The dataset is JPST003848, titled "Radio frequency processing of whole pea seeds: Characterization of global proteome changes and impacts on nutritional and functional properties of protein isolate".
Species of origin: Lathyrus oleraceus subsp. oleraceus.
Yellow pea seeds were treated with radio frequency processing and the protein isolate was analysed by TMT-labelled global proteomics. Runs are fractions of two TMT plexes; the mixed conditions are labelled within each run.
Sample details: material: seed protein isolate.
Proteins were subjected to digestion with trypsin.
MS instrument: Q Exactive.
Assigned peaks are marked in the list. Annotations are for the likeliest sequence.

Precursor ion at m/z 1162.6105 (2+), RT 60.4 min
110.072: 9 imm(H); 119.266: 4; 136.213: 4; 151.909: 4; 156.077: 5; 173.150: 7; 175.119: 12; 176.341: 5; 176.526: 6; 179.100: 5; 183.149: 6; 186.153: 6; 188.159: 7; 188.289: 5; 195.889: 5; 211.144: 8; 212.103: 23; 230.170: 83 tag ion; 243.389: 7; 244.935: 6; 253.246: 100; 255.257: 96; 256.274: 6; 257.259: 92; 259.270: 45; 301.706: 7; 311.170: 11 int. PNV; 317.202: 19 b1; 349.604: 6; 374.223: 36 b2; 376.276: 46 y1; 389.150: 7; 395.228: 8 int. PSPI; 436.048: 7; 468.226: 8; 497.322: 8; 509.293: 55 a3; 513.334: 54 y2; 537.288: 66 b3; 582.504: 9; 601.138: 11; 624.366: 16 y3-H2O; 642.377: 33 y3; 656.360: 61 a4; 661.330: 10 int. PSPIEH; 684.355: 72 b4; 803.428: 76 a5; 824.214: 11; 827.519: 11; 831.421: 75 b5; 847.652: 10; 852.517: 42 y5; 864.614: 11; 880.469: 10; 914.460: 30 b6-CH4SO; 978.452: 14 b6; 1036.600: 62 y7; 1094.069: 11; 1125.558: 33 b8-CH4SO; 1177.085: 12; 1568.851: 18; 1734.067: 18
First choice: [TMT6plex]-SGYFFM[Oxidation]PNVPSPIEHK[TMT6plex] 0.99
Formula: C103[13C]8H164N22[15N]2O28S | Calculated monoisotopic mass: 2323.2077 Da | Precursor mass error: -0.5 ppm | Bond coverage: 11 of 15 | From protein: Oil body-associated protein 1A (KIW84_052913, A0A9D4WRN6) | Organism: Pisum sativum | Order taken from the database: P7-V9, P10-S11, P12-I13